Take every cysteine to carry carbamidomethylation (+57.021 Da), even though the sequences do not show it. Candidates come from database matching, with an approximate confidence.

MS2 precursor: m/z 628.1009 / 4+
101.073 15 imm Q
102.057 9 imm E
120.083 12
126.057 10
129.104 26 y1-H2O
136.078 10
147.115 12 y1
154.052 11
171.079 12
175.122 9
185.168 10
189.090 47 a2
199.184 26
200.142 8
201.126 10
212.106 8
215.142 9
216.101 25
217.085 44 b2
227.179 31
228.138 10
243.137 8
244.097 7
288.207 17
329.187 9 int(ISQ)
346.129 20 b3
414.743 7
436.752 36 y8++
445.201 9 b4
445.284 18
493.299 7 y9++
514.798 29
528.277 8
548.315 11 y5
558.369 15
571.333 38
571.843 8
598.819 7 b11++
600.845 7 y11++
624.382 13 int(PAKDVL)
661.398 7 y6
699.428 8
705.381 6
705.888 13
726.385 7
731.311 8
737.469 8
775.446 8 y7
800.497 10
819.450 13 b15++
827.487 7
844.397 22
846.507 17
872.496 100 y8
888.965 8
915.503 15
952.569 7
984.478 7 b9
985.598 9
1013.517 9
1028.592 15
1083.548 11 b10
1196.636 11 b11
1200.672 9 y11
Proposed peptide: SEEVQPAKDVLISQLPNLSDAKK
P(correct): 0.99
Alternatives: none close
PTMs: none
Monoisotopic mass: 2508.3435 Da
Matched intensity: 45%
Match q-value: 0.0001
Source protein: Class I SAM-dependent methyltransferase (BTBSAS_10280, A0A1D2LXR1)
Position in protein: 293-315
Organism: Brochothrix thermosphacta
Order taken from the database: S1-E2, Q5-D9, S13-Q14, S19-K22

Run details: Conditions of this sample: material: bacterial cells; medium: meat simulation medium; time: exponential growth phase. Digestion was done with trypsin. Spectra were acquired by HCD fragmentation; the instrument was Q Exactive HF-X.